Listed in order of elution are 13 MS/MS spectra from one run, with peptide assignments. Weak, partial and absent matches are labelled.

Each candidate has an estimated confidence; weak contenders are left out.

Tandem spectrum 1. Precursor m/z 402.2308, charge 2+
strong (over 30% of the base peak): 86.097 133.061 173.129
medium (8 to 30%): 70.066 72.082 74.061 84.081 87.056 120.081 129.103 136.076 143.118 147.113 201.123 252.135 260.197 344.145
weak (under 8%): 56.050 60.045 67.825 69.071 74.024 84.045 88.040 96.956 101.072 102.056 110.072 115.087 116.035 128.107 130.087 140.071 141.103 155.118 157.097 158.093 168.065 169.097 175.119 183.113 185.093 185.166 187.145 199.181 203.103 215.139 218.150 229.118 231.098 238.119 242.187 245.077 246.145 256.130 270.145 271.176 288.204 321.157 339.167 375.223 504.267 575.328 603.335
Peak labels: nothing assigned
Peptide matches: unknown

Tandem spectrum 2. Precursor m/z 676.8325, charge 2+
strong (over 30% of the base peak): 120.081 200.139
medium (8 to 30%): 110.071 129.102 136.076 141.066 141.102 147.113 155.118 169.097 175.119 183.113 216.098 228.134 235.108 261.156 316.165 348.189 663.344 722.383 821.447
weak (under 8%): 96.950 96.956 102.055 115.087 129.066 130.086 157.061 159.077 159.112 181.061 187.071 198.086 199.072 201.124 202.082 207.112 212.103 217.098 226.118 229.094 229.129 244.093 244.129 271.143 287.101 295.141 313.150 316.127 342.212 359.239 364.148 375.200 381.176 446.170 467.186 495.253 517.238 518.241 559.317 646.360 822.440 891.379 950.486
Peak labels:
m/z 147.113: y1 +K
m/z 261.156: y2 +N
m/z 348.189: y3 +S
m/z 495.253: y4 +F
m/z 663.344: y6 +PA
m/z 228.134: b2 +NI
m/z 375.200: b3 +F
m/z 129.102: y1-H2O
m/z 130.086: y1-NH3
m/z 244.129: y2-NH3
m/z 200.139: a2
m/z 316.127: int. SNN
m/z 316.165: int. PAF
m/z 517.238: int. PAFSN
m/z 120.081: immonium F
Peptide matches:
1. NIFSNNPAFSNK (secure, 99%)
Bonds covered: 7 of 11

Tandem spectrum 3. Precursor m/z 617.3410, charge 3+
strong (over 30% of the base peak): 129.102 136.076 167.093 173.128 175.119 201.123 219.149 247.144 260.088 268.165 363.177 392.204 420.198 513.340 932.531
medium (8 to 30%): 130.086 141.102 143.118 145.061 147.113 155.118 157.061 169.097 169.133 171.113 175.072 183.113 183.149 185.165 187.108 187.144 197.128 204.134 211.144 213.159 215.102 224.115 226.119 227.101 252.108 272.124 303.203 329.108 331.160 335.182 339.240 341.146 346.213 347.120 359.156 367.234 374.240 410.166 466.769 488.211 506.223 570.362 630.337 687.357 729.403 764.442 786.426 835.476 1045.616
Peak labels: nothing assigned
Peptide matches: not identified

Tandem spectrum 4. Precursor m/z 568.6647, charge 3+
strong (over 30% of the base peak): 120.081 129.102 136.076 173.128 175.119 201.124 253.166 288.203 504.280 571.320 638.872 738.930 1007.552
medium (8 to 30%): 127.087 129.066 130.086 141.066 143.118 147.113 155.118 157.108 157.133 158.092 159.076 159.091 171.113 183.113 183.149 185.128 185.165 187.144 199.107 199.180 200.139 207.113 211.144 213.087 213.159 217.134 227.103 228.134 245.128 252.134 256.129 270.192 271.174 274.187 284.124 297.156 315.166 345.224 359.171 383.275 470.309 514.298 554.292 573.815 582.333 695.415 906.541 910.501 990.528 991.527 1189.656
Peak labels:
m/z 175.119: y1 +R
m/z 288.203: y2 +I
m/z 571.320: y4 +PE[Carbamidomethyl]
m/z 910.501: y7 +PLE
m/z 1007.552: y8 +P
m/z 504.280: y8++
m/z 582.333: y9++ +R
m/z 638.872: y10++ +I
m/z 695.415: y11++ +L
m/z 738.930: y12++ +S
m/z 228.134: b3 +GGL
m/z 315.166: b4 +S
m/z 157.108: y1-H2O
m/z 158.092: y1-NH3
m/z 270.192: y2-H2O
m/z 271.174: y2-NH3
m/z 554.292: y4-NH3
m/z 990.528: y8-NH3
m/z 573.815: y9-NH3++
m/z 297.156: b4-H2O
m/z 200.139: a3
m/z 383.275: int. LIR
m/z 470.309: int. SLIR
Peptide matches:
1. GGLSLIRPPLEPE[Carbamidomethyl]IR (favoured, 70%)

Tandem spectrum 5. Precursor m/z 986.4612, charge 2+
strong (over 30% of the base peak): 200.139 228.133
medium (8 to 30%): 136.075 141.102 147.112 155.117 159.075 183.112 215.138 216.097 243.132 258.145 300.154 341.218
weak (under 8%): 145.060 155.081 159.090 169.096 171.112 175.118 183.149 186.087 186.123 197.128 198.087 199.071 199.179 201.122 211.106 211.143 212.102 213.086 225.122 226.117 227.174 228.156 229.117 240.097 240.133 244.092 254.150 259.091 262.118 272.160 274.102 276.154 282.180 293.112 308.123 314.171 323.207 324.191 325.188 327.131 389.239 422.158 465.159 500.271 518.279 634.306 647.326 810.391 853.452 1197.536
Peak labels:
m/z 147.112: y1 +K
m/z 276.154: y2 +E
m/z 389.239: y3 +I
m/z 518.279: y4 +E
m/z 647.326: y5 +E
m/z 810.391: y6 +Y
m/z 1197.536: y9 +NTD[Carbamidomethyl]
m/z 228.133: b2 +NI
m/z 341.218: b3 +L
m/z 258.145: y2-H2O
m/z 500.271: y4-H2O
m/z 211.106: b2-NH3
m/z 323.207: b3-H2O
m/z 324.191: b3-NH3
m/z 200.139: a2
m/z 159.075: int. AS
m/z 198.087: int. NT-H2O
m/z 199.179: int. IL-CO
m/z 215.138: int. LE-CO
m/z 216.097: int. NT
m/z 225.122: int. LE-H2O
m/z 227.174: int. IL
m/z 243.132: int. LE
m/z 259.091: int. EE
m/z 262.118: int. FN
m/z 274.102: int. TD[Carbamidomethyl]
m/z 293.112: int. YE
m/z 314.171: int. LEA
m/z 422.158: int. YEE
m/z 465.159: int. D[Carbamidomethyl]YE
m/z 136.075: immonium Y
Peptide matches:
1. NILEASFNTD[Carbamidomethyl]YEEIEK (uncertain, 55%)
2. NILE[Carbamidomethyl]ASFNTDYEEIEK (outside chance, 15%)

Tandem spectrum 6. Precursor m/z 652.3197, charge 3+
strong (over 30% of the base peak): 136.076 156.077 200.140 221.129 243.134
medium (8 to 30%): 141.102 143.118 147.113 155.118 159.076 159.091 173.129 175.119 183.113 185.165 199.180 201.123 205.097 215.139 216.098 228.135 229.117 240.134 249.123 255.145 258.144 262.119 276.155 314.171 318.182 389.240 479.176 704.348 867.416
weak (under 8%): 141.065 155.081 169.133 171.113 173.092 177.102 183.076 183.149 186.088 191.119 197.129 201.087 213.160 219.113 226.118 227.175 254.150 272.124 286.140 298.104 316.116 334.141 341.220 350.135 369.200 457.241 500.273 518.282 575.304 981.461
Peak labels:
m/z 147.113: y1 +K
m/z 276.155: y2 +E
m/z 389.240: y3 +I
m/z 518.282: y4 +E
m/z 704.348: y5 +E[Carbamidomethyl]
m/z 867.416: y6 +Y
m/z 981.461: y7 +N
m/z 228.135: b2 +NI
m/z 341.220: b3 +L
m/z 258.144: y2-H2O
m/z 500.273: y4-H2O
m/z 200.140: a2
m/z 272.124: int. EAA
m/z 314.171: int. LEA
m/z 479.176: int. YE[Carbamidomethyl]E
m/z 136.076: immonium Y
Peptide matches:
1. NILEAAFNTNYE[Carbamidomethyl]EIEK (uncertain, 55%)
2. NILEAAFNTNYEE[Carbamidomethyl]IEK (outside chance, 15%)

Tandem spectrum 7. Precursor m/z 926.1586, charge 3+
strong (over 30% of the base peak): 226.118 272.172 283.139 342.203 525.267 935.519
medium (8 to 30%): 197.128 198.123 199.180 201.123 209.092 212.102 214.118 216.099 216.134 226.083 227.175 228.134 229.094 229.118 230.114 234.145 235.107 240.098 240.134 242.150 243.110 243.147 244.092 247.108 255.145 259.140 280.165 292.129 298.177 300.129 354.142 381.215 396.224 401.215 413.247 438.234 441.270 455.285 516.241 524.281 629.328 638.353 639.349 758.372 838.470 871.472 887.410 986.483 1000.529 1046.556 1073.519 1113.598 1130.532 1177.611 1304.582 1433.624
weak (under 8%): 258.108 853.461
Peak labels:
m/z 234.145: y2 +SK
m/z 381.215: y3 +F
m/z 438.234: y4 +G
m/z 525.267: y5 +S
m/z 838.470: y8 +SLL
m/z 935.519: y9 +P
m/z 1177.611: y11 +NQ
m/z 243.147: b2 +NK
m/z 638.353: b6
m/z 853.461: b8 +QS
m/z 1000.529: b9 +F
m/z 1113.598: b10 +L
m/z 216.134: y2-H2O
m/z 1046.556: y10-NH3
m/z 226.118: b2-NH3
m/z 280.165: int. PSL-H2O
m/z 283.139: int. PGQ
m/z 292.129: int. SGF
m/z 298.177: int. PSL
m/z 396.224: int. PGQL
m/z 524.281: int. PGQLQ
Peptide matches:
1. NKPGQLQSFLLSGTQNQPSLLSGFSK (probable, 90%)
Bonds covered: 12 of 25

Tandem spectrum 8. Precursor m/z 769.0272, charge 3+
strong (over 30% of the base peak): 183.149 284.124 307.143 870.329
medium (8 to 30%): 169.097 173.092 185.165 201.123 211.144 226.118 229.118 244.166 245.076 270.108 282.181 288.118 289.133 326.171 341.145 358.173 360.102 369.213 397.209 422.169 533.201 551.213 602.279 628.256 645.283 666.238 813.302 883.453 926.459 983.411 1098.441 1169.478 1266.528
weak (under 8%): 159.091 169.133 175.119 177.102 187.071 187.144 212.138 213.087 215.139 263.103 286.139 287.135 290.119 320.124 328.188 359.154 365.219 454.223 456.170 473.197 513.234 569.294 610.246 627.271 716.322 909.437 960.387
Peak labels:
m/z 307.143: y2 +C[Carbamidomethyl]K
m/z 422.169: y3 +D
m/z 551.213: y4 +E
m/z 666.238: y5 +D
m/z 813.302: y6 +F
m/z 870.329: y7 +G
m/z 983.411: y8 +L
m/z 1098.441: y9 +D
m/z 1169.478: y10 +A
m/z 1266.528: y11 +P
m/z 173.092: b2 +TA
m/z 288.118: b3 +D
m/z 359.154: b4 +A
m/z 645.283: b6 +K[Carbamyl]D
m/z 926.459: b9 +PLA
m/z 289.133: y2-H2O
m/z 290.119: y2-NH3
m/z 533.201: y4-H2O
m/z 270.108: b3-H2O
m/z 341.145: b4-H2O
m/z 513.234: b5-NH3
m/z 627.271: b6-H2O
m/z 628.256: b6-NH3
m/z 909.437: b9-NH3
m/z 169.097: int. PA
m/z 183.149: int. PL-CO
m/z 187.071: int. AD
m/z 201.123: int. DL-CO
m/z 211.144: int. PL
m/z 213.087: int. DP
m/z 229.118: int. DL
m/z 245.076: int. DE
m/z 263.103: int. FD
m/z 282.181: int. PLA
m/z 284.124: int. PAD
m/z 286.139: int. DLG
m/z 287.135: int. K[Carbamyl]D
m/z 320.124: int. GFD
m/z 326.171: int. DPL
m/z 358.173: int. DAK[Carbamyl]
m/z 360.102: int. DED
m/z 397.209: int. DPLA
m/z 473.197: int. DAK[Carbamyl]D
Peptide matches:
1. TADAK[Carbamyl]DPLAIPADLGFDEDC[Carbamidomethyl]K (probable, 90%)
Bonds covered: 15 of 20

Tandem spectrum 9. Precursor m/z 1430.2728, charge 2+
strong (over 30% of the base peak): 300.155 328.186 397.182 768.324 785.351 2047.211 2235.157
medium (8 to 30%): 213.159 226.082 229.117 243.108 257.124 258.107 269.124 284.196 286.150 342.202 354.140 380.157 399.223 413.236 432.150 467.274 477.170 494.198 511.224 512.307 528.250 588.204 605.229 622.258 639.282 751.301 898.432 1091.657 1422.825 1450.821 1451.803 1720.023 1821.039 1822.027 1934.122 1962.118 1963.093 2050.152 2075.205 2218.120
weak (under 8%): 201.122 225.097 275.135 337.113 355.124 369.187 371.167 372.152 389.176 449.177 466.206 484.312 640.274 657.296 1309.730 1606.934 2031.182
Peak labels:
m/z 275.135: y2 +QQ
m/z 389.176: y3 +N
m/z 785.351: y7
m/z 898.432: y8 +L
m/z 2235.157: y20
m/z 213.159: b2 +VL
m/z 328.186: b3 +D
m/z 512.307: b5 +LA
m/z 1091.657: b10
m/z 1962.118: b18
m/z 2075.205: b19 +L
m/z 257.124: y2-H2O
m/z 258.107: y2-NH3
m/z 371.167: y3-H2O
m/z 372.152: y3-NH3
m/z 768.324: y7-NH3
m/z 2218.120: y20-NH3
m/z 484.312: a5
m/z 1934.122: a18
m/z 2047.211: a19
m/z 269.124: int. PGN
m/z 300.155: int. DLA
m/z 342.202: int. LDL
m/z 397.182: int. PGNQ
m/z 413.236: int. LDLA
m/z 467.274: int. PVNR
m/z 511.224: int. PGNQN
m/z 639.282: int. PGNQNQ
Peptide matches:
1. VLDLAIPVNRPGQIQSFLLPGNQNQQ (probable, 90%)
Bonds covered: 9 of 25

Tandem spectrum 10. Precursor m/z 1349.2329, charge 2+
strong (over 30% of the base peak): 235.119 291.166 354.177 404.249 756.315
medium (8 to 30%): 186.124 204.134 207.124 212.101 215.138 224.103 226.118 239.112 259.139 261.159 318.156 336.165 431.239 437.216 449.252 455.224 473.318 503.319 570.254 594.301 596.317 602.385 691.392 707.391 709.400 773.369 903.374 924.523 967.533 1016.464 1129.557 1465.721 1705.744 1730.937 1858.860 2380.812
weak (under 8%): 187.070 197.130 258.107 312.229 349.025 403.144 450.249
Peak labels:
m/z 204.134: y2 +GK
m/z 291.166: y3 +S
m/z 404.249: y4 +L
m/z 503.319: y5 +V
m/z 602.385: y6 +V
m/z 1730.937: y16
m/z 259.139: b2 +SK[Carbamyl]
m/z 594.301: b5 +PHT
m/z 707.391: b6 +I
m/z 967.533: b8 +FL
m/z 186.124: y2-H2O
m/z 312.229: int. LVV
m/z 318.156: int. PHT-H2O
m/z 336.165: int. PHT
m/z 354.177: int. PQQ
m/z 403.144: int. TDAD
m/z 449.252: int. PHTI
m/z 455.224: int. PQQT
m/z 570.254: int. PQQTD
m/z 596.317: int. PHTIF
m/z 709.400: int. PHTIFL
Peptide matches:
1. SK[Carbamyl]PHTIFLPQQTDADFILVVLSGK (outside chance, 35%)

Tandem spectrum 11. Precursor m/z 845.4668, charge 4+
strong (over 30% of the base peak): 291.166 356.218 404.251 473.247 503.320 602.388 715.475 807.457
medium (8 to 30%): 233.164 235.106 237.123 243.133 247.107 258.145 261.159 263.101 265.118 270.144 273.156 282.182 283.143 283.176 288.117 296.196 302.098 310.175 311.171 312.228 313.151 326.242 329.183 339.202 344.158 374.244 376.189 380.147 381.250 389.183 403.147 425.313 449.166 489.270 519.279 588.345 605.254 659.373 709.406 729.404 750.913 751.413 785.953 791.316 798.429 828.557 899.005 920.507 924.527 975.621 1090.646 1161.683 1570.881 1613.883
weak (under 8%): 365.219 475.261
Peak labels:
m/z 291.166: y3 +SGK
m/z 404.251: y4 +L
m/z 503.320: y5 +V
m/z 602.388: y6 +V
m/z 715.475: y7 +L
m/z 828.557: y8 +I
m/z 975.621: y9 +F
m/z 1090.646: y10 +D
m/z 1161.683: y11 +A
m/z 356.218: b3 +LLE
m/z 519.279: b4 +Y
m/z 750.913: b12++
m/z 1613.883: b13 +L
m/z 807.457: b13++
m/z 273.156: y3-H2O
m/z 233.164: int. LF-CO
m/z 235.106: int. DF-CO
m/z 237.123: int. YT-CO
m/z 243.133: int. LE
m/z 247.107: int. YT-H2O
m/z 258.145: int. LSG
m/z 261.159: int. LF
m/z 263.101: int. DF
m/z 265.118: int. YT
m/z 288.117: int. TDA
m/z 302.098: int. DAD
m/z 312.228: int. LVV
m/z 326.242: int. ILV
m/z 339.202: int. LPQ
m/z 374.244: int. LFL
m/z 376.189: int. DFI
m/z 380.147: int. YTD
m/z 389.183: int. PQY
m/z 403.147: int. TDAD
m/z 425.313: int. ILVV
m/z 449.166: int. DADF
m/z 489.270: int. DFIL
m/z 605.254: int. PQYTD
m/z 709.406: int. PHTLFL
m/z 751.413: b12++ iso1
Peptide matches:
1. LLEYK[Carbamyl]SKPHTLFLPQYTDADFILVVLSGK (outside chance, 20%)
2. LLEYKSK[Carbamyl]PHTLFLPQYTDADFILVVLSGK (outside chance, 10%)
3. LLEYKSK[Carbamyl]PHTIFLPQYTDADFILVVLSGK (outside chance, 10%)

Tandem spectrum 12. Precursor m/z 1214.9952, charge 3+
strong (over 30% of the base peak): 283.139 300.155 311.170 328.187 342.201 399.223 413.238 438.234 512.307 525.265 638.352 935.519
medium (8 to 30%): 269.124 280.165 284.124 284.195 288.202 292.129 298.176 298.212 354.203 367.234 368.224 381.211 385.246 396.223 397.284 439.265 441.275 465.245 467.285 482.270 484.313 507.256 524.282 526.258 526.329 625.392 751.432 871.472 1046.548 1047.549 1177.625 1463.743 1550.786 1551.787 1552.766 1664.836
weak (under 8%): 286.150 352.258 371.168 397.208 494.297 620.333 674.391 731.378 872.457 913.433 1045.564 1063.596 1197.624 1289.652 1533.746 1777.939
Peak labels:
m/z 381.211: y3 +FSK
m/z 438.234: y4 +G
m/z 525.265: y5 +S
m/z 638.352: y6 +L
m/z 751.432: y7 +I
m/z 328.187: b3 +VLD
m/z 441.275: b4 +L
m/z 512.307: b5 +A
m/z 625.392: b6 +L
m/z 507.256: y5-H2O
m/z 620.333: y6-H2O
m/z 311.170: y6-NH3++
m/z 494.297: b5-H2O
m/z 484.313: a5
m/z 283.139: int. PGQ
m/z 292.129: int. SGF
m/z 298.212: int. LAL
m/z 300.155: int. DLA
m/z 342.201: int. LDL
m/z 371.168: int. QNQ
m/z 396.223: int. PGQL
m/z 413.238: int. LDLA
m/z 524.282: int. PGQLQ
Peptide matches:
1. VLDLALPVNRPGQLQSFLLSGSQNQQSILSGFSK picked at isotope +1 (probable, 85%)
Bonds covered: 9 of 33

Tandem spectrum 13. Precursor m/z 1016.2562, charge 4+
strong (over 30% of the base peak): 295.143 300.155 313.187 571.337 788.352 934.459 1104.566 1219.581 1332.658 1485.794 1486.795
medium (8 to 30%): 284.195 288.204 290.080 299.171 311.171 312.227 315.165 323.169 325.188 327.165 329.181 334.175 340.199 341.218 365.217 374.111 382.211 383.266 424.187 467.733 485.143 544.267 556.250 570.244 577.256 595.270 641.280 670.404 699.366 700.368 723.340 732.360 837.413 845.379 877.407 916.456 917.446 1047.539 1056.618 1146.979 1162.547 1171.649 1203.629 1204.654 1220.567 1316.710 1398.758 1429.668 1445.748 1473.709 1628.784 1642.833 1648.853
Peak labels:
m/z 365.217: y3 +AFK
m/z 595.270: y5 +DD
m/z 837.413: y7 +NK
m/z 934.459: y8 +P
m/z 467.733: y8++
m/z 1047.539: y9 +I
m/z 1104.566: y10 +G
m/z 1203.629: y11 +V
m/z 1316.710: y12 +L
m/z 300.155: b3 +AVE
m/z 577.256: y5-H2O
m/z 916.456: y8-H2O
m/z 917.446: y8-NH3
m/z 544.267: y10-NH3++
m/z 1398.758: y13-NH3
m/z 284.195: int. AVL
m/z 311.171: int. SIQ-H2O
m/z 312.227: int. VLV
m/z 313.187: int. IQA
m/z 325.188: int. IPN
m/z 329.181: int. SIQ
m/z 340.199: int. PNK
m/z 383.266: int. VAVL
Peptide matches:
1. AVEC[Carbamidomethyl]SGSIQAIISAFEC[Carbamidomethyl]VHDGWGVAVLVGIPNKDDAFK picked at isotope +2 (uncertain, 60%)

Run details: Proteins were cut into peptides with trypsin. MS/MS fragmentation: HCD.